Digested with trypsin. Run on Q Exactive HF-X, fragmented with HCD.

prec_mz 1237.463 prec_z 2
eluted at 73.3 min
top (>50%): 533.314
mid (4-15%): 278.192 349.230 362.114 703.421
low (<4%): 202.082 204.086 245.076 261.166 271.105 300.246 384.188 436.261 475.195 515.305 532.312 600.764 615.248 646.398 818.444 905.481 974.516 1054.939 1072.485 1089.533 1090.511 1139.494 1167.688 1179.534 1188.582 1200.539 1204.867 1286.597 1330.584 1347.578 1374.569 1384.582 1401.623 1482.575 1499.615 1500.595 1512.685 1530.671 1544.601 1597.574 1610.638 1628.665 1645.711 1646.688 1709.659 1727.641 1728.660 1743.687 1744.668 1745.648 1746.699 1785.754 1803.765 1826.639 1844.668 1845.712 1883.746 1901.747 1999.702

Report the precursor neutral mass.
Multiplying (m/z − 1.00728) by 2 gives a neutral mass of 2472.911 Da.

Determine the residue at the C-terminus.
Arginine (R).

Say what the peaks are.
278.192 is y2, 349.230 is y3, 436.261 is y4, 533.314 is y5, 646.398 is y6, 703.421 is y7, 818.444 is y8, 905.481 is y9, 1072.485 is y10, 1482.575 is y13, 1597.574 is y14, 202.082 is b2, 362.114 is b3, 475.195 is b4, 261.166 is y2-NH3, 515.305 is y5-H2O, 1089.533 is y11-H3PO4, 1384.582 is y13-H3PO4, 1499.615 is y14-H3PO4, 1628.665 is y15-H3PO4, 1743.687 is y16-H3PO4, 1901.747 is y18-H3PO4, 245.076 is internal-DE

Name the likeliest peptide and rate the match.
SNC[+57.0215]LGTDEDS[+79.9663]QDS[+79.9663]SDGIPSAPR[+6.0201] [95%]

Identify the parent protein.
Histone acetyltransferase KAT5 (KAT5, Q92993), residues 190 to 211.

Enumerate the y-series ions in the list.
y2, y3, y4, y5, y6, y7, y8, y9, y10, y13 and y14.